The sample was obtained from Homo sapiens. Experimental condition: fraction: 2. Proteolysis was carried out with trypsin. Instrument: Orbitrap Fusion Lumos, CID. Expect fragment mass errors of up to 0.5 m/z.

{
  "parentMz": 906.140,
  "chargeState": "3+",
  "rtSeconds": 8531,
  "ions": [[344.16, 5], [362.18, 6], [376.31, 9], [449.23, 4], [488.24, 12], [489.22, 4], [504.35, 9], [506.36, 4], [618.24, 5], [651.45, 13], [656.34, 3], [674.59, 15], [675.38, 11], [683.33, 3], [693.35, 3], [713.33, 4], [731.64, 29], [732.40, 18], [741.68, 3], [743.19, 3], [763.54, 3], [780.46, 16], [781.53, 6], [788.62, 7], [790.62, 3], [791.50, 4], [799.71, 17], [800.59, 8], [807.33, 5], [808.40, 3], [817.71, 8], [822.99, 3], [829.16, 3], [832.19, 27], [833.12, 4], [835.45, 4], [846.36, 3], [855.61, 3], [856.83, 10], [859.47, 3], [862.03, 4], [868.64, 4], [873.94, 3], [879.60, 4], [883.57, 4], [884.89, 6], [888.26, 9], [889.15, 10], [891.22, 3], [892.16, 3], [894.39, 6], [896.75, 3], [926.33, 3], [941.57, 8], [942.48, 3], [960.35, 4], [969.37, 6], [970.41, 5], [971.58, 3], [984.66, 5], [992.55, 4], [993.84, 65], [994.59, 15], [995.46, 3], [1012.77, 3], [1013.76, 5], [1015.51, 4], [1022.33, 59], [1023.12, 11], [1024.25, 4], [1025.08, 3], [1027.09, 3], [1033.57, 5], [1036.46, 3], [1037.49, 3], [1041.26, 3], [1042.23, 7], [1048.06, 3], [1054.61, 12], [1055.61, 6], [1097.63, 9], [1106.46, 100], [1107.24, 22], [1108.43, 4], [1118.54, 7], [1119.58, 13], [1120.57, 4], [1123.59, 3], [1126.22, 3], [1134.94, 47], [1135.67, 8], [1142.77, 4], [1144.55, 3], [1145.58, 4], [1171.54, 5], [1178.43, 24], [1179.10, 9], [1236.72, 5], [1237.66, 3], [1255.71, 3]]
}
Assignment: (+42.01)-ATFSGPAGPILSLNPQEDVEFQK(+229.16)
Probability: 0.99
Mods: acetylation on the N-terminus and a TMT 6/10/11-plex tag on K23
Chemical formula: C120[13C]4H191N28[15N]O39
Matched intensity: 52%
Bond coverage: 13 of 22
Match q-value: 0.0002
Species: Homo sapiens
Stretches of unproven order: A1-F3, P6-A7, P9-I10, S12-E17
Fragment matches: 344.16 (b3-H2O), 362.18 (b3), 376.31 (y1), 449.23 (b4), 488.24 (b5-H2O), 489.22 (b5-H2O iso1), 504.35 (y2), 506.36 (b5), 651.45 (y3), 656.34 (b7-H2O), 713.33 (b8-H2O), 780.46 (y4), 781.53 (y4 iso1), 832.19 (y12^2), 879.60 (y5), 941.57 (b10), 942.48 (b10 iso1), 993.84 (y15^2), 994.59 (y6), 995.46 (y6 iso1), 1022.33 (y16^2), 1054.61 (b11), 1055.61 (b11 iso1), 1106.46 (y18^2), 1134.94 (y19^2), 1178.43 (y20^2)